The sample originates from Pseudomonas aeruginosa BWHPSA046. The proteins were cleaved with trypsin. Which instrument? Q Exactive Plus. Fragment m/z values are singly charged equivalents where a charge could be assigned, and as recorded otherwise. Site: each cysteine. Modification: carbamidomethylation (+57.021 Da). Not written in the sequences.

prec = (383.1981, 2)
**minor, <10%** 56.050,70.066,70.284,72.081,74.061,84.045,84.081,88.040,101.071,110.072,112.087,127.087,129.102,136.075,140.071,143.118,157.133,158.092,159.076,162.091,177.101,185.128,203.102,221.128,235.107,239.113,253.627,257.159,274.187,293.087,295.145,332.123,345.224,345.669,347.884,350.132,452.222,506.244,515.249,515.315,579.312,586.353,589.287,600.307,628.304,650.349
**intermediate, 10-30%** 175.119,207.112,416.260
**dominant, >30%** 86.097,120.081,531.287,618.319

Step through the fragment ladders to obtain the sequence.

Precursor (2+) at m/z 383.1981: neutral mass 764.382 Da.

y series read C-terminus first; origin at water plus a proton (19.018):
y1 175.119: +156.101 = R
y2 274.187: +99.068 = V
y3 345.224: +71.037 = A
y4 416.260: +71.036 = A
y5 531.287: +115.027 = D
y6 618.319: +87.032 = S
Last y ion to whole peptide (MH+): 147.07 = F

b series, read from the N-terminus, starting from a proton (1.007):
b2 235.107: +234.100 = tentatively A + Y, or F + S, or H + P, order unknown
b3 350.132: +115.025 = D

Match: FSDAAVR, calculated mass 764.382 Da.

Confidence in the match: very high, 99%
Marked peaks: 72.081 = immonium V | 88.040 = immonium D | 112.087 = immonium R-NH3 | 120.081 = immonium F | 158.092 = y1-NH3 | 175.119 = y1 | 207.112 = a2 | 235.107 = b2 | 257.159 = y2-NH3 | 274.187 = y2 | 332.123 = b3-H2O | 345.224 = y3 | 350.132 = b3 | 416.260 = y4 | 531.287 = y5 | 600.307 = y6-H2O | 618.319 = y6